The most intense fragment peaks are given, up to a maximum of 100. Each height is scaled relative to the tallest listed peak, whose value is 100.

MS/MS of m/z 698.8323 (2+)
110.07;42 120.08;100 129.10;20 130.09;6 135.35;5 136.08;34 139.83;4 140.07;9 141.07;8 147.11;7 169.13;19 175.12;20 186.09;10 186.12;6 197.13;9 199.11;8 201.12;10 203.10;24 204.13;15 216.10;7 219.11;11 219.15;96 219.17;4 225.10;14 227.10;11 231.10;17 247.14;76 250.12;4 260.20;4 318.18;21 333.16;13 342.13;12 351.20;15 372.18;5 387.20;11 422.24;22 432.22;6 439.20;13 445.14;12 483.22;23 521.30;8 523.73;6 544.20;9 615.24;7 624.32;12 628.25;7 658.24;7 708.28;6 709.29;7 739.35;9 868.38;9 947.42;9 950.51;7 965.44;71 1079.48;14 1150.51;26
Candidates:
1. VFANPEDCVAFGK (0.99)
Chemical formula: C63H93N15O19S
Calculated monoisotopic mass: 1395.6493 Da
Precursor mass error: +0.5 ppm
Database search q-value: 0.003
Neutral mass: 1395.650 Da
Residues whose order the peaks leave open: V1-F2
Marked peaks:
m/z 120.08: Imm-F
m/z 129.10: y1-H2O
m/z 130.09: y1-NH3
m/z 147.11: y1
m/z 186.09: int AN
m/z 186.12: y2-H2O
m/z 199.11: int PE-CO
m/z 204.13: y2
m/z 219.11: int FA
m/z 219.15: a2
m/z 227.10: int PE
m/z 247.14: b2
m/z 318.18: b3
m/z 333.16: int FAN
m/z 342.13: int PED
m/z 351.20: y3
m/z 422.24: y4
m/z 432.22: b4
m/z 445.14: int PEDC
m/z 483.22: y9 2+
m/z 521.30: y5
m/z 544.20: int PEDCV
m/z 615.24: int PEDCVA
m/z 624.32: y6
m/z 739.35: y7
m/z 868.38: y8
m/z 947.42: y9-H2O
m/z 965.44: y9
m/z 1079.48: y10
m/z 1150.51: y11

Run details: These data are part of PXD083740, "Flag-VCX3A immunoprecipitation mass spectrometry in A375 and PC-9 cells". The sample is from Homo sapiens. Nuclear extracts by sequential fractionation, anti-Flag immunoprecipitation with Protein A/G beads, acid elution, trypsin digestion; label-free DDA LC-MS/MS on Q Exactive HF Orbitrap. Conditions of this sample: material: nuclear extract; genotype: doxycycline-inducible 3xFlag-VCX3A; extract: anti-Flag immunoprecipitate. Digestion of the proteins employed trypsin. Note that the data were acquired on Q Exactive HF with HCD fragmentation.